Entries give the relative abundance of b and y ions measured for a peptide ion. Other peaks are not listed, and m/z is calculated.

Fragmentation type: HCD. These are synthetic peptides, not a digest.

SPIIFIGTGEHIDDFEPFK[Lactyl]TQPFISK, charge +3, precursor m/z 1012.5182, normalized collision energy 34
147.113, int 19 <y1>
185.092, int 46 <b2>
234.145, int 30 <y2>
298.176, int 100 <b3>
347.229, int 30 <y3>
411.260, int 39 <b4>
494.297, int 6 <y4>
558.329, int 23 <b5>
584.324, int 3 <y9²⁺>
591.350, int 85 <y5>
632.850, int 8 <y10²⁺>
633.348, int 8 <b12²⁺>
671.413, int 5 <b6>
719.409, int 7 <y6>
820.456, int 23 <y7>
1011.004, int 5 <y16²⁺>
1020.572, int 16 <y8>
1167.641, int 6 <y9>
1183.071, int 6 <y20²⁺>
1239.613, int 4 <y21²⁺>
1264.694, int 42 <y10>
1265.689, int 33 <b12>
1313.147, int 6 <y22²⁺>
1380.716, int 3 <b13>
1393.736, int 7 <y11>
1540.805, int 6 <y12>
1770.859, int 7 <y14>
1771.854, int 15 <b16>

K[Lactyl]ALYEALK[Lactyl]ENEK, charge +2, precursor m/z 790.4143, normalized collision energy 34
147.113, int 58 <y1>
272.160, int 67 <b2>
385.245, int 100 <b3>
390.198, int 26 <y3>
519.241, int 35 <y4>
719.357, int 36 <y5>
748.388, int 28 <b6>
832.441, int 21 <y6>
903.478, int 33 <y7>
1195.584, int 53 <y9>
1308.668, int 50 <y10>

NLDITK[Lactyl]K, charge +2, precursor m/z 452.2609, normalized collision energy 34
147.113, int 28 <y1>
228.134, int 40 <b2>
343.161, int 10 <b3>
347.229, int 68 <y2>
448.277, int 79 <y3>
561.361, int 39 <y4>
676.388, int 100 <y5>
757.409, int 1 <b6>
789.472, int 6 <y6>

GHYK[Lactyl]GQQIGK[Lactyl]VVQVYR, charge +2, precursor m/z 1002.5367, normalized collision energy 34
175.119, int 20 <y1>
195.088, int 100 <b2>
338.182, int 14 <y2>
358.151, int 74 <b3>
437.251, int 10 <y3>
558.267, int 21 <b4>
565.309, int 19 <y4>
615.289, int 9 <b5>
664.378, int 16 <y5>
743.347, int 12 <b6>
763.446, int 15 <y6>
871.406, int 16 <b7>
963.562, int 8 <y7>
974.026, int 3 <y15²⁺>
984.490, int 9 <b8>
1020.584, int 68 <y8>
1041.511, int 3 <b9>
1133.668, int 30 <y9>
1241.627, int 5 <b10>
1261.726, int 24 <y10>
1340.696, int 4 <b11>
1389.785, int 13 <y11>
1439.764, int 3 <b12>
1446.806, int 76 <y12>
1646.922, int 32 <y13>
1809.986, int 20 <y14>

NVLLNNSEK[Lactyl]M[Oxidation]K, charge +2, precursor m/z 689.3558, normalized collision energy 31
147.113, int 14 <y1>
214.119, int 100 <b2>
294.148, int 8 <y2>
327.203, int 54 <b3>
440.287, int 4 <b4>
469.716, int 2 <y7²⁺>
494.264, int 12 <y3>
526.258, int 4 <y8²⁺>
554.330, int 2 <b5>
582.800, int 4 <y9²⁺>
616.303, int 1 <b10²⁺>
623.307, int 7 <y4>
710.339, int 12 <y5>
824.382, int 15 <y6>
884.447, int 1 <b8>
938.425, int 41 <y7>
1051.509, int 32 <y8>
1084.563, int 1 <b9>
1164.593, int 27 <y9>

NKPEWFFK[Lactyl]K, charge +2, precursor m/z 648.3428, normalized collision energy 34
147.113, int 11 <y1>
243.145, int 15 <b2>
347.229, int 31 <y2>
414.226, int 1 <y5²⁺>
469.241, int 2 <b4>
494.297, int 28 <y3>
527.274, int 11 <y7²⁺>
575.290, int 1 <b8²⁺>
591.321, int 3 <y8²⁺>
641.366, int 22 <y4>
655.320, int 2 <b5>
802.388, int 2 <b6>
827.445, int 26 <y5>
949.457, int 3 <b7>
956.488, int 12 <y6>
1053.540, int 100 <y7>

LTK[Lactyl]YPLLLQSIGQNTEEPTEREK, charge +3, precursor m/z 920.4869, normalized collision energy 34
147.113, int 36 <y1>
215.139, int 24 <b2>
415.255, int 50 <b3>
432.257, int 13 <y3>
675.371, int 13 <b5>
759.400, int 100 <y6>
788.455, int 15 <b6>
809.389, int 23 <y14²⁺>
888.442, int 38 <y7>
929.961, int 16 <y16²⁺>
1091.571, int 98 <y19²⁺>
1118.532, int 19 <y9>
1164.602, int 23 <b20²⁺>
1173.103, int 29 <y20²⁺>
1232.575, int 21 <y10>
1360.634, int 16 <y11>
1417.655, int 78 <y12>
1530.740, int 24 <y13>
1617.771, int 52 <y14>
1745.830, int 22 <y15>
1858.914, int 16 <y16>

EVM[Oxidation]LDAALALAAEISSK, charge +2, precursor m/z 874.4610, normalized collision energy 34
147.113, int 56 <y1>
229.118, int 56 <b2>
234.145, int 12 <y2>
321.177, int 47 <y3>
376.154, int 92 <b3>
434.261, int 43 <y4>
563.304, int 30 <y5>
634.341, int 39 <y6>
675.302, int 10 <b6>
705.378, int 54 <y7>
746.339, int 15 <b7>
818.462, int 59 <y8>
889.499, int 100 <y9>
1002.583, int 67 <y10>
1073.620, int 44 <y11>
1144.657, int 37 <y12>
1259.684, int 46 <y13>
1372.768, int 20 <y14>

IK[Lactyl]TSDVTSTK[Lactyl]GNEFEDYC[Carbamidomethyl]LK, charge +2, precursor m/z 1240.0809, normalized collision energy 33
147.113, int 8 <y1>
260.197, int 13 <y2>
314.207, int 100 <b2>
415.255, int 52 <b3>
617.314, int 32 <b5>
716.383, int 7 <b6>
817.430, int 5 <b7>
1274.536, int 16 <y10>

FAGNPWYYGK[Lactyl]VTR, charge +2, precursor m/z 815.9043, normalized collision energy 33
175.119, int 11 <y1>
219.113, int 31 <b2>
276.134, int 14 <b3>
276.167, int 6 <y2>
375.235, int 7 <y3>
390.177, int 11 <b4>
487.230, int 2 <b5>
575.351, int 3 <y4>
621.319, int 15 <y9²⁺>
632.373, int 34 <y5>
673.309, int 2 <b6>
795.436, int 59 <y6>
836.373, int 2 <b7>
958.499, int 76 <y7>
1144.579, int 32 <y8>
1241.631, int 100 <y9>
1355.642, int 4 <b11>
1355.674, int 4 <y10>
1412.696, int 8 <y11>